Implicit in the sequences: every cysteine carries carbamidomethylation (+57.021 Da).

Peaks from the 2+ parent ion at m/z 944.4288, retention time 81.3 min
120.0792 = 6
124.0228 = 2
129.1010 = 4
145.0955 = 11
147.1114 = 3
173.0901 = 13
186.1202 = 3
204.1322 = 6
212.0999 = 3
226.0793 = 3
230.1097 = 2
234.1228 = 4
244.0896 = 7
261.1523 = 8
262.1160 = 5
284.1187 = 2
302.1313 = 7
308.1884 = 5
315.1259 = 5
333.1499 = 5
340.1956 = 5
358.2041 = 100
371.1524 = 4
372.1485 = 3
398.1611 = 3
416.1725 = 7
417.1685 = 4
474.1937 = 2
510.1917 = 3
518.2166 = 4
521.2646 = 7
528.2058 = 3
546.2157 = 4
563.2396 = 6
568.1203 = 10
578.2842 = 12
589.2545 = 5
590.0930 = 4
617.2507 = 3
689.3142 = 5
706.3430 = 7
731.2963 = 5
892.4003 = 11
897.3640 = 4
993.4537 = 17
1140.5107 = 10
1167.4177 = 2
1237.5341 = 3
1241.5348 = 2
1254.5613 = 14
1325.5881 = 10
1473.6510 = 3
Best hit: TAENFANFTGEQGYPGGK (confidence 99%)
PTMs: none; Elemental formula: C83H118N22O29; Error: -0.2 ppm; Explained intensity: 84%; Bond coverage: 15 of 17; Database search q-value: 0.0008; Precursor neutral mass: 1886.843 Da
Labelled peaks: y1+ (147.1114) | y2+ (204.1322) | y3+ (261.1523) | y4+ (358.2041) | y5+ (521.2646) | y6+ (578.2842) | y7+ (706.3430) | y9+ (892.4003) | y10+ (993.4537) | y11+ (1140.5107) | y12+ (1254.5613) | y13+ (1325.5881) | b2+ (173.0901) | b3+ (302.1313) | b4+ (416.1725) | b5+ (563.2396) | y1-H2O+ (129.1010) | y2-H2O+ (186.1202) | y4-H2O+ (340.1956) | y7-NH3+ (689.3142) | y12-NH3+ (1237.5341) | b3-H2O+ (284.1187) | b4-H2O+ (398.1611) | b5-NH3+ (546.2157) | b6-NH3+ (617.2507) | b7-NH3+ (731.2963) | a2+ (145.0955) | int(PGG) (212.0999) | int(EN-H2O) (226.0793) | int(NF-CO) (234.1228) | int(EN) (244.0896) | int(NF) (262.1160) | int(AEN) (315.1259) | int(NFA) (333.1499) | int(GEQG) (372.1485) | F immonium (120.0792)

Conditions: Recorded for this sample: organism: Nicotiana benthamiana. Protease for the digest: trypsin. The measurements used Orbitrap Exploris 480 as the mass spectrometer and HCD for fragmentation.